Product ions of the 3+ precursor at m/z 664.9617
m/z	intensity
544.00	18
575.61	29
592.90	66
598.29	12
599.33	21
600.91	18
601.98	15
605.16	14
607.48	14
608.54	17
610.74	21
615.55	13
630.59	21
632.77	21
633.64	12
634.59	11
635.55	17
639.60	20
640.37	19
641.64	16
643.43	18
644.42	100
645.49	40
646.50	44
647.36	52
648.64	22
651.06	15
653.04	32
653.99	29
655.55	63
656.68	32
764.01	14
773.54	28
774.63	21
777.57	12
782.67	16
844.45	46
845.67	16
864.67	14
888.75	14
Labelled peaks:
644.42 → y6
773.54 → y7
844.45 → y8
575.61 → b11^2
610.74 → b12^2
645.49 → y6 isotope
Likeliest peptide: KSDGDTEMVDAAEPAAEEK (prob. 0.90)
Formula: C80H129N21O36S; Matched intensity: 26%; Bonds covered: 3 of 18; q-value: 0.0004; Protein match: DEK C-terminal domain-containing protein (SELMODRAFT_414790, D8RUM3); Precursor neutral mass: 1991.863 Da

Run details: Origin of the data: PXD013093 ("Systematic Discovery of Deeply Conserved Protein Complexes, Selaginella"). Sample origin: Selaginella moellendorffii. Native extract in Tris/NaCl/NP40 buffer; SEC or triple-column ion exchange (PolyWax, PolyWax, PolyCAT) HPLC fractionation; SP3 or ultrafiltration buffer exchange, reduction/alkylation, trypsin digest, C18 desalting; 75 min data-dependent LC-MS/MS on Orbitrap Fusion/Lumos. Experimental condition: run type: fraction series; material: green tissue; extract: native protein extract, size exclusion chromatography; fraction: SEC fraction 06. The sample was digested using trypsin. Source instrument: Orbitrap Fusion Lumos. Fragments were measured at unit resolution, so match them within 0.5 m/z.